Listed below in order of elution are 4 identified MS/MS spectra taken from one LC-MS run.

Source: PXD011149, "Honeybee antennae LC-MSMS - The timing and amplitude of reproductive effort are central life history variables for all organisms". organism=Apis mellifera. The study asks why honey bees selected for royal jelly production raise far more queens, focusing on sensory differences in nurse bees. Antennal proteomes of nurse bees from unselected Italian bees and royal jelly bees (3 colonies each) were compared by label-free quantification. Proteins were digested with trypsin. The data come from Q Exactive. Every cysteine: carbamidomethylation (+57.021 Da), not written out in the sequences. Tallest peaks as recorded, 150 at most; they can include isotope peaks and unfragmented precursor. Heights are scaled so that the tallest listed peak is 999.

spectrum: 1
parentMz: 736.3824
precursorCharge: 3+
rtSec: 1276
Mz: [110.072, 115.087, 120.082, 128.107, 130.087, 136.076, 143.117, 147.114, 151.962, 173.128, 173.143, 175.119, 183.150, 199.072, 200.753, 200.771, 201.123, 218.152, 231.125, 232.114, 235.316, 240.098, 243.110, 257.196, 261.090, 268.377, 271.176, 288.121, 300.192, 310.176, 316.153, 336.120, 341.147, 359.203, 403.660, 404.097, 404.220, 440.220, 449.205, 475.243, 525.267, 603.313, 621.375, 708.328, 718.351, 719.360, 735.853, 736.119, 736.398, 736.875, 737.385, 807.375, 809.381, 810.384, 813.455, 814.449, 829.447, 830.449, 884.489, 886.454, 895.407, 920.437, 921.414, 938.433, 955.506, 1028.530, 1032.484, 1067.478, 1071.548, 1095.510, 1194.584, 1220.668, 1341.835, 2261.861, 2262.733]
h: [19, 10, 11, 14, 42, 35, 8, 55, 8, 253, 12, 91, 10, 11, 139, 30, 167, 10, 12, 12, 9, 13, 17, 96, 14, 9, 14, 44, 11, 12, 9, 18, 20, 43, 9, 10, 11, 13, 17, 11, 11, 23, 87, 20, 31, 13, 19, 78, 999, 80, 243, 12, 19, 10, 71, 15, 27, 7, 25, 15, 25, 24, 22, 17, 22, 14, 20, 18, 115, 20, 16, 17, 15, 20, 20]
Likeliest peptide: TVVTVDDEKHQAAPIAQDAAK
ID confidence: strong
Labelled peaks: 110.07 H immonium; 130.09 y(1)-NH3; 147.11 y(1); 173.13 a(2); 201.12 b(2); 218.15 y(2); 271.18 y(3)-H2O; 300.19 b(3); 316.15 internal TVD; 404.22 y(4); 525.27 internal PIAQD; 603.31 y(6); 813.46 y(8); 829.45 b(16)-H2O^2; 884.49 y(9); 955.51 y(10); 1220.67 y(12)

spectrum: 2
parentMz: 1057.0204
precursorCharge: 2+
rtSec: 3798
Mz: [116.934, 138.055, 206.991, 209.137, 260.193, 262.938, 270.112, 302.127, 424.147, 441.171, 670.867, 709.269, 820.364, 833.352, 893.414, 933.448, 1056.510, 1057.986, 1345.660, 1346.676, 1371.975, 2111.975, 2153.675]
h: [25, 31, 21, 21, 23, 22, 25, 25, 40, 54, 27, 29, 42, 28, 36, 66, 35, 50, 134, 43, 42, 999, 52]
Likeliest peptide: VDLPDGGNPTTIIDNDSELK
ID confidence: strong
Labelled peaks: 260.19 y(2); 820.36 y(7); 893.41 y(17)^2; 933.45 y(8); 1345.66 y(12)

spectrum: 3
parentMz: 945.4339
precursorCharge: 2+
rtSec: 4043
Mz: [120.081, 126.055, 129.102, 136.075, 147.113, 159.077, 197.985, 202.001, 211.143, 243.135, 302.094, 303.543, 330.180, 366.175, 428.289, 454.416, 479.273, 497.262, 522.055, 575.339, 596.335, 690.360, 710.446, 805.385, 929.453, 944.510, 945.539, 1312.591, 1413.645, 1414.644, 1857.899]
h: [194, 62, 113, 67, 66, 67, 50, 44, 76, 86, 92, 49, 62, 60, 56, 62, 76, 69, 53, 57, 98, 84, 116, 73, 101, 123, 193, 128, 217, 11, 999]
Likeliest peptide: FSLETSQEYDDLSDLK
ID confidence: strong
Labelled peaks: 120.08 F immonium; 129.10 y(1)-H2O; 136.08 Y immonium; 147.11 y(1); 330.18 b(3)-H2O; 575.34 y(5); 690.36 y(6); 805.39 y(7); 1312.59 y(11); 1413.65 y(12); 1414.64 y(12) M+1

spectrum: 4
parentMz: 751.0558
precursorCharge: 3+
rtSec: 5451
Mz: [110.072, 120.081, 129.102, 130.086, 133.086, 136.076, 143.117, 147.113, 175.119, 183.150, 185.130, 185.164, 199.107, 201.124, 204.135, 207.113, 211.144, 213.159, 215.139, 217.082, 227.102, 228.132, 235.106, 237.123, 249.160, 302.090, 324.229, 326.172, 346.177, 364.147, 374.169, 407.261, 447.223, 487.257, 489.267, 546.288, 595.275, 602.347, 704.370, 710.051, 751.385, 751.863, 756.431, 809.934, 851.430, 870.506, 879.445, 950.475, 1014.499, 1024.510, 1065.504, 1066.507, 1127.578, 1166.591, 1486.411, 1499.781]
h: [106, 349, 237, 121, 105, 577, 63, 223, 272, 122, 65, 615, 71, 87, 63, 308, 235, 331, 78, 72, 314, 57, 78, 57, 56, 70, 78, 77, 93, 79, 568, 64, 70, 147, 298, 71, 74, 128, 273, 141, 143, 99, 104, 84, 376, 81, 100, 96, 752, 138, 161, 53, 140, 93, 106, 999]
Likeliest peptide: VIAFDPLLTSEDANYLNVEK
ID confidence: strong
Labelled peaks: 120.08 F immonium; 129.10 y(1)-H2O; 130.09 y(1)-NH3; 136.08 Y immonium; 147.11 y(1); 185.16 a(2); 213.16 b(2); 324.23 internal PLL; 326.17 internal DPL; 447.22 internal IAFD; 489.27 y(4); 546.29 b(5); 602.35 y(5); 756.43 b(7); 879.45 y(7); 950.48 y(8); 1065.50 y(9); 1066.51 y(9) M+1